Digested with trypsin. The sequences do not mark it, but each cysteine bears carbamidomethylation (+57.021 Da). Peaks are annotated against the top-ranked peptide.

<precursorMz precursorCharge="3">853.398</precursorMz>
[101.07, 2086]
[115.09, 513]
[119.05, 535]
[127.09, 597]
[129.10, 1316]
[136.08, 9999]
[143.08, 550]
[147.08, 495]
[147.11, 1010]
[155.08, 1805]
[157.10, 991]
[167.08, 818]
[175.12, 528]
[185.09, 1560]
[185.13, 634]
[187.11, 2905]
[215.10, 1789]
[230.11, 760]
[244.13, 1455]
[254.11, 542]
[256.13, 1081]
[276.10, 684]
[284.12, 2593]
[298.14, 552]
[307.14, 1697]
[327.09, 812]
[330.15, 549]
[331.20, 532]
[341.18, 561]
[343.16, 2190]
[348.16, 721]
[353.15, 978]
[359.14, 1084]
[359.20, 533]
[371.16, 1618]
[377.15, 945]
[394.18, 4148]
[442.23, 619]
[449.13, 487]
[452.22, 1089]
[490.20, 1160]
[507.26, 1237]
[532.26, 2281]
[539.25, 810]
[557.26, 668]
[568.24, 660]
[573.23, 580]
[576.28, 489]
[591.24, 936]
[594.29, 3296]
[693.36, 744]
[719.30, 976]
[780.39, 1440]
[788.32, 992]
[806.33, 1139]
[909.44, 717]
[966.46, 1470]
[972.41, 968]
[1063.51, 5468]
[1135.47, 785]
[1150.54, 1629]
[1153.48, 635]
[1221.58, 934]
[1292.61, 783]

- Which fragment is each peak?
  147.11 -> y1+ +K, 307.14 -> y2+ +C, 394.18 -> y3+ +S, 507.26 -> y4+ +I, 594.29 -> y5+ +S, 693.36 -> y6+ +V, 780.39 -> y7+ +S, 909.44 -> y8+ +E, 966.46 -> y9+ +G, 1063.51 -> y10+ +P, 532.26 -> y10++, 1150.54 -> y11+ +S, 1221.58 -> y12+ +A, 1292.61 -> y13+ +A, 215.10 -> b2+ +DV, 343.16 -> b3+ +Q, 490.20 -> b4+ +M[Oxidation], 591.24 -> b5+ +T, 719.30 -> b6+ +Q, 806.33 -> b7+ +S, 1153.48 -> b10+ +PSY, 129.10 -> y1-H2O+, 377.15 -> y3-NH3+, 576.28 -> y5-H2O+, 573.23 -> b5-H2O+, 788.32 -> b7-H2O+, 972.41 -> b9-H2O+, 1135.47 -> b10-H2O+, 187.11 -> a2+, 115.09 -> internal-AA-CO, 127.09 -> internal-PG-CO, 143.08 -> internal-AA, 155.08 -> internal-PG, 157.10 -> internal-SP-CO, 167.08 -> internal-SP-H2O, 185.09 -> internal-SP, 185.13 -> internal-LA, 230.11 -> internal-TQ, 256.13 -> internal-ASP, 276.10 -> internal-QM[Oxidation], 284.12 -> internal-PGE, 330.15 -> internal-PSY-H2O, 348.16 -> internal-PSY, 371.16 -> internal-SPGE, 557.26 -> internal-PGESVS, 101.07 -> imm Q, 136.08 -> imm Y

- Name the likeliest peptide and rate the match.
  DVQM[Oxidation]TQSPSYLAASPGESVSISCK [secure, 99%]

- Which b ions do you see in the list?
  b2, b3, b4, b5, b6, b7 and b10.

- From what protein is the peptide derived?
  Ig kappa chain V region S211 (P01681), residues 1 to 24 (shared; other genes: 3).

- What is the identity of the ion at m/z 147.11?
  m/z 147.11: y1+, the last residue (K), charge 1+.